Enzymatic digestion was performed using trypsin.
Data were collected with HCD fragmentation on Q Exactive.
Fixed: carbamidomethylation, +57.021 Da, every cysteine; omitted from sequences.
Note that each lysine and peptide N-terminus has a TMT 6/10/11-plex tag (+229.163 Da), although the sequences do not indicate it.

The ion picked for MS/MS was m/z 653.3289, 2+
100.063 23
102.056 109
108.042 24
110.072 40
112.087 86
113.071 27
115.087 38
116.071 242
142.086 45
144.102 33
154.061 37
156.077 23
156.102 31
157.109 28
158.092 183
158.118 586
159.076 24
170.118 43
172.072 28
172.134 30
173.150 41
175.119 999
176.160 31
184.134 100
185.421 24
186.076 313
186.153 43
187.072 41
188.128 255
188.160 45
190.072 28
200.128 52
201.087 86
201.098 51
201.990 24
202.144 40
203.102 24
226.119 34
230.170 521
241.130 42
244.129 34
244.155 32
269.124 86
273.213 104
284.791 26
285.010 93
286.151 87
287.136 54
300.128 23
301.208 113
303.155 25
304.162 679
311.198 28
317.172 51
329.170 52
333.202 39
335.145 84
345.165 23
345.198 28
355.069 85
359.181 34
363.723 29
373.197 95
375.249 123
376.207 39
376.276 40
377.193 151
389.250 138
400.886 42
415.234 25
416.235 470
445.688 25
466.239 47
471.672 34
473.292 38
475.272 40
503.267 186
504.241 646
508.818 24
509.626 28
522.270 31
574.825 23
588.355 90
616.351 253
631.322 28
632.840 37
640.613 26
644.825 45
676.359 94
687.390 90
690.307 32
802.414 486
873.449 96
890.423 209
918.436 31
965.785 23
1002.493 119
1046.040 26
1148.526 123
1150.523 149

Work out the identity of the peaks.
175.119: y1 +R
304.162: y2 +E
504.241: y4 +AE
690.307: y6 +AD
890.423: y8 +SL
301.208: b1 +A
416.235: b2 +D
503.267: b3 +S
616.351: b4 +L
687.390: b5 +A
802.414: b6 +D
873.449: b7 +A
1002.493: b8 +E
157.109: y1-H2O
158.092: y1-NH3
286.151: y2-H2O
287.136: y2-NH3
273.213: a1
475.272: a3
588.355: a4
159.076: internal-AD-CO
187.072: internal-AD
201.087: internal-AE
102.056: imm. E
112.087: imm. R-NH3
230.170: cleaved tag

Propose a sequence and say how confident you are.
1) ADSLADAEER [near certain, 99%]

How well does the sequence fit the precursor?
The error is +1.6 ppm relative to the theoretical m/z of 653.3278.

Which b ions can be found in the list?
b1, b2, b3, b4, b5, b6, b7 and b8.

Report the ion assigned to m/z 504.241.
The signal at m/z 504.241 is annotated y4: the last 4 residues (AEER), charge 1+.

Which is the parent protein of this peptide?
Myosin-1 (Myh1, Q5SX40), residues 902 to 911 (other genes whose proteins hold it: 1).